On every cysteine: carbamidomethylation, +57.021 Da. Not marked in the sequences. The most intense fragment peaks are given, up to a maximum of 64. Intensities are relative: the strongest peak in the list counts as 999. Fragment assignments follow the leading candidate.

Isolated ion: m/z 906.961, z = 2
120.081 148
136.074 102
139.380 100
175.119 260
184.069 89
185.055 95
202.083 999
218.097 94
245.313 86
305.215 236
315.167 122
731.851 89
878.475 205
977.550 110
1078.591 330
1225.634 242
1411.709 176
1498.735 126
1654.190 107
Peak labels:
m/z 120.081: immonium F
m/z 136.074: immonium Y
m/z 175.119: y1
m/z 184.069: b2-H2O
m/z 185.055: b2-NH3
m/z 202.083: b2
m/z 315.167: b3
m/z 878.475: y7
m/z 977.550: y8
m/z 1078.591: y9
m/z 1411.709: y12
Best candidate: SNLSGEFTVVNDYLVR - confident
Elemental formula: C80H125N21O27
Monoisotopic mass: 1811.9054 Da
Explained intensity: 71%
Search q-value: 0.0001
Protein match: Ribonucleoside-diphosphate reductase (nrdA, Q0K6R1)
Location: 802-817
Observed mass: 1811.907 Da

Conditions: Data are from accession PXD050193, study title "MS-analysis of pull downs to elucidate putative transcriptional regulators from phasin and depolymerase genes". The sample was taken from Cupriavidus necator H16. Recorded for this sample: strain: Re2058/pCB113 (derived from H16); material: promoter pull-down eluate from crude protein extract; medium: mineral salts medium with canola oil and urea; treatment: promoter DNA pull-down. Digestion protease: trypsin. The mass spectrometer used for acquisition was Q Exactive HF. The software merged each recognised isotope cluster into one peak at charge 1.